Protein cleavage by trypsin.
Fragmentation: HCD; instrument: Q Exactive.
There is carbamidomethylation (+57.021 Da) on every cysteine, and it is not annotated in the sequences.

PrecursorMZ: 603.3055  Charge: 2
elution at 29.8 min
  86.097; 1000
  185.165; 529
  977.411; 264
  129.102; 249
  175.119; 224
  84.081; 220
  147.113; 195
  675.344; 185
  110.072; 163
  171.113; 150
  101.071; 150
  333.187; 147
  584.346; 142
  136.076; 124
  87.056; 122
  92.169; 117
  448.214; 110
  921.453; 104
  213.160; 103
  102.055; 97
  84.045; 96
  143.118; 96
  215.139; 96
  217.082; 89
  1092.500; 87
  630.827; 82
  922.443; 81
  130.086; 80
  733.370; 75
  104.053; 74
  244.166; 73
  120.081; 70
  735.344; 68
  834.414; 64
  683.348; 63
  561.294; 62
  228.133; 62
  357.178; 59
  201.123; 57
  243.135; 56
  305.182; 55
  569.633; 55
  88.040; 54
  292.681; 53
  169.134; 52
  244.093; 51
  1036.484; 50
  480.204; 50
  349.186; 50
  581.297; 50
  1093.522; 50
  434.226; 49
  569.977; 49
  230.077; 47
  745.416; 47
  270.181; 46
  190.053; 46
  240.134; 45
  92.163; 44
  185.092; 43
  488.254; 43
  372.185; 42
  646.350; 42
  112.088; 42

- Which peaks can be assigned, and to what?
  86.10 imm L/I | 129.10 y(1)-H2O | 84.08 imm K-NH3 | 147.11 y(1) | 171.11 b(2) | 87.06 imm N | 921.45 y(9) | 102.06 imm E | 84.05 imm E-H2O | 143.12 a(2) | 1092.50 y(11) | 130.09 y(1)-NH3 | 733.37 y(7) | 834.41 y(8) | 201.12 y(2)-NH3 | 305.18 y(3) | 88.04 imm D | 434.23 y(4) | 372.19 b(4)

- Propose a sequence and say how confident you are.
    LGNSTDALESAK, probability 99%

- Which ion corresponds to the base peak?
  Identity of m/z 86.097: imm L/I - the immonium ion of leucine or isoleucine.

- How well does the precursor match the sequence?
  The computed m/z is 603.3040; the error is therefore +2.4 ppm.

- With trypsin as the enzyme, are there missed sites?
  None.

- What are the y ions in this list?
  y1, y3, y4, y7, y8, y9 and y11.